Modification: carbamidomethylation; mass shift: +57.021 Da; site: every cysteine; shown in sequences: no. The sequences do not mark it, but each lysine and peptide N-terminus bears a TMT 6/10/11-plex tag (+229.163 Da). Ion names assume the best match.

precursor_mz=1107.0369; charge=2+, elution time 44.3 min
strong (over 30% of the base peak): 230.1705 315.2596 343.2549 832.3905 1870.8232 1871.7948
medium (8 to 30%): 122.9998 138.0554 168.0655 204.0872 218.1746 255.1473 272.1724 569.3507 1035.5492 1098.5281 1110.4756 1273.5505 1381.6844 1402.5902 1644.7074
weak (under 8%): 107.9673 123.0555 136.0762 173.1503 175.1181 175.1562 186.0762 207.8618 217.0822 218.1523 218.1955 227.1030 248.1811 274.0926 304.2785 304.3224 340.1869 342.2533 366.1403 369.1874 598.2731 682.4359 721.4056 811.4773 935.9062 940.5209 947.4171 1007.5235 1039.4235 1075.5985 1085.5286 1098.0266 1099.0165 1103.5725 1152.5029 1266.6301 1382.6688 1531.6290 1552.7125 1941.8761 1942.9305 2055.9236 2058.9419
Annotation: imm. Y at 136.0762; y1 at 175.1181; internal PE at 227.1030; cleaved tag at 230.1705; y2-NH3 at 255.1473; y2 at 272.1724; a1 at 315.2596; internal PEI at 340.1869; b1 at 343.2549; y3-NH3 at 369.1874; b3 at 569.3507; internal PEIEE at 598.2731; b4 at 682.4359; b5 at 811.4773; y8 at 832.3905; y16^2 at 935.9062; b6 at 940.5209; y9 at 947.4171; precursor-H2O^2 at 1098.0266; precursor-NH3^2 at 1098.5281; b7 at 1103.5725; y10 at 1110.4756; b8 at 1266.6301; y11 at 1273.5505; b9 at 1381.6844; y12 at 1402.5902; y13 at 1531.6290; b11 at 1552.7125; y14 at 1644.7074; y16 at 1870.8232; b15 at 1941.8761
Possible sequences:
1. LPEIEEYYDGNTSSNPR - 99%
PTMs: only the fixed ones
Formula: C93[13C]4H146N23[15N]O35
Monoisotopic mass: 2212.0487 Da
Share of listed intensity explained: 68%
Backbone bonds with an ion: 11 of 16
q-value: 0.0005
Measured neutral mass: 2212.059 Da

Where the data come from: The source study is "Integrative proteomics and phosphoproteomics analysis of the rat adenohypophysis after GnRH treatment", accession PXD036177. The sample under study is from Rattus norvegicus. Recorded for this sample: material: adenohypophysis; multiplexed conditions: negative control and GnRH (gonadorelin) treated. Protein digestion was performed with trypsin. Instrument: Q Exactive HF, HCD.